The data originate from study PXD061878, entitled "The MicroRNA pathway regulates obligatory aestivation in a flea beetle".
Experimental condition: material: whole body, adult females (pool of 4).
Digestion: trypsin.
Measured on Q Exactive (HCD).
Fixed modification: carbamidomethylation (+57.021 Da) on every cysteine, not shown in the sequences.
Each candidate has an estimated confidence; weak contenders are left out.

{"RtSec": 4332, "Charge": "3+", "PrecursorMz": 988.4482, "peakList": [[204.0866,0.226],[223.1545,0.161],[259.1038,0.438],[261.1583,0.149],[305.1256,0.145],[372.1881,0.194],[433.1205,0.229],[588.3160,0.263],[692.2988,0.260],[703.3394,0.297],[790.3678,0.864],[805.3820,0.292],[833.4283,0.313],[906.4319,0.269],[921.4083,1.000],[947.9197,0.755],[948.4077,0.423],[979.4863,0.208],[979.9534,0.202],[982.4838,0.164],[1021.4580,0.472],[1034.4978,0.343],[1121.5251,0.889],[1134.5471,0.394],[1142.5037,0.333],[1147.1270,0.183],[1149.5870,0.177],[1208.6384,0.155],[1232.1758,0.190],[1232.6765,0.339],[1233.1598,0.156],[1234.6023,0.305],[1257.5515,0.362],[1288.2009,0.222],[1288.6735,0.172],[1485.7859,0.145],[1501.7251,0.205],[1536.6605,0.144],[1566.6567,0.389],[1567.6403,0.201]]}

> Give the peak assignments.
588.3160 (y5) | 703.3394 (y6 +D) | 790.3678 (y7 +S) | 921.4083 (y8 +M) | 1034.4978 (y9 +L) | 1121.5251 (y10 +S) | 1234.6023 (y11 +L) | 692.2988 (b5) | 805.3820 (b6 +L) | 906.4319 (b7 +T) | 1021.4580 (b8 +D) | 1134.5471 (b9 +I) | 1566.6567 (b13) | 433.1205 (int(SDDD))

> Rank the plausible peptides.
REDYQLTDISDDDYLSLMSDNGELR 0.99

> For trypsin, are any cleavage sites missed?
1, namely after R1.

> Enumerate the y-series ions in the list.
y5, y6, y7, y8, y9, y10 and y11.

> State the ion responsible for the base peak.
Ion: y8. m/z: 921.4083. Corresponds to the last 8 residues (MSDNGELR), charge 1+.

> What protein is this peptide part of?
Eukaryotic translation initiation factor 5A (PSYICH_LOCUS9746, A0A9P0GHB2), residues 89 to 113.